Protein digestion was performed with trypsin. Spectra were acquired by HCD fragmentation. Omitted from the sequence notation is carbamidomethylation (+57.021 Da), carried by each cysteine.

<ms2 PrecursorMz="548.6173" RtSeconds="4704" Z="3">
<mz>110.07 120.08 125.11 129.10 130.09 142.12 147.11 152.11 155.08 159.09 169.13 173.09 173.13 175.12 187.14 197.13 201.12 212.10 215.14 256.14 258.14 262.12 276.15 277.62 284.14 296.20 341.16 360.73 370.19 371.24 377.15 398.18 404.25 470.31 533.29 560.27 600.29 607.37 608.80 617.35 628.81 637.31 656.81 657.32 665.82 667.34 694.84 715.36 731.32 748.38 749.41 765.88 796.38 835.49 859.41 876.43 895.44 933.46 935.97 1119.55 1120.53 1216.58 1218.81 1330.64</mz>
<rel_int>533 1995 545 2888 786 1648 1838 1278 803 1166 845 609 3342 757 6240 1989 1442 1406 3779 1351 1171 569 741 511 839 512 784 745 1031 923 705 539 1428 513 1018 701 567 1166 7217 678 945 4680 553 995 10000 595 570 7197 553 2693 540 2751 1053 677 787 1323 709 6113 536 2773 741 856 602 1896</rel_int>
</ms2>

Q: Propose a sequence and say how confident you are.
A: {"LTVGGPWGQSQEKEK": 0.99}

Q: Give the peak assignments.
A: 147.11 [y1], 276.15 [y2], 404.25 [y3], 533.29 [y4], 748.38 [y6], 876.43 [y7], 933.46 [y8], 1119.55 [y9], 1216.58 [y10], 608.80 [y10 2+], 637.31 [y11 2+], 1330.64 [y12], 665.82 [y12 2+], 715.36 [y13 2+], 765.88 [y14 2+], 215.14 [b2], 129.10 [y1-H2O], 130.09 [y1-NH3], 258.14 [y2-H2O], 859.41 [y7-NH3], 600.29 [y10-NH3 2+], 656.81 [y12-H2O 2+], 197.13 [b2-H2O], 296.20 [b3-H2O], 187.14 [a2], 155.08 [internal GP], 173.13 [internal TV-CO], 201.12 [internal TV], 212.10 [internal GGP], 256.14 [internal PW-CO], 284.14 [internal PW], 341.16 [internal GPW], 398.18 [internal GGPW], 159.09 [imm W]

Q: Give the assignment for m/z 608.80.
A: The ion y10 2+ gives the peak at m/z 608.80; it corresponds to the last 10 residues (PWGQSQEKEK), charge 2+.

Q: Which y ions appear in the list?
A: y1, y2, y3, y4, y6, y7, y8, y9, y10, y11, y12, y13 and y14.